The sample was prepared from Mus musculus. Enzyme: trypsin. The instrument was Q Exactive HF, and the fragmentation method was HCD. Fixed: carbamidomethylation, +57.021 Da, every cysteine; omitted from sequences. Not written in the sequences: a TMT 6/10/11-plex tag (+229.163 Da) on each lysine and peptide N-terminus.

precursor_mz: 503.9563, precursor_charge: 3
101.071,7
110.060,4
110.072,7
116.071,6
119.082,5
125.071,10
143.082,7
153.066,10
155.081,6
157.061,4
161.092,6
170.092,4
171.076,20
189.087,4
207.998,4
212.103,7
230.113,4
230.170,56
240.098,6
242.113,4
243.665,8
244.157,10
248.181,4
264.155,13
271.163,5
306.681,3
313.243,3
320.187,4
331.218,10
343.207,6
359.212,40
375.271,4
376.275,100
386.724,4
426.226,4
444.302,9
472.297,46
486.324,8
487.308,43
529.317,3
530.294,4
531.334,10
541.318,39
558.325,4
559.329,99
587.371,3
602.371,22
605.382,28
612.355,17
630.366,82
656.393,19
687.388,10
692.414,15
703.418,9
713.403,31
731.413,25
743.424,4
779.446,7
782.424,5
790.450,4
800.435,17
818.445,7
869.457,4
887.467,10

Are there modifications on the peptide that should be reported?
No modifications to list.

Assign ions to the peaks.
| m/z | ion |
|---|---|
| 101.071 | imm Q |
| 161.092 | int TS-CO |
| 171.076 | int TS-H2O |
| 189.087 | int TS |
| 212.103 | int TQ-H2O |
| 230.113 | int TQ |
| 230.170 | intact tag |
| 244.157 | y2-NH3++ |
| 331.218 | a1 |
| 359.212 | b1 |
| 376.275 | y1 |
| 444.302 | a2 |
| 472.297 | b2 |
| 486.324 | y2-H2O |
| 487.308 | y2-NH3 |
| 531.334 | a3 |
| 541.318 | b3-H2O |
| 559.329 | b3 |
| 587.371 | y3-H2O |
| 602.371 | a4 |
| 605.382 | y3 |
| 612.355 | b4-H2O |
| 630.366 | b4 |
| 692.414 | y4 |
| 703.418 | a5 |
| 713.403 | b5-H2O |
| 731.413 | b5 |
| 779.446 | y5 |
| 790.450 | a6 |
| 800.435 | b6-H2O |
| 818.445 | b6 |
| 887.467 | b7-H2O |

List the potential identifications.
ELSATSSTQK (prob. 99%)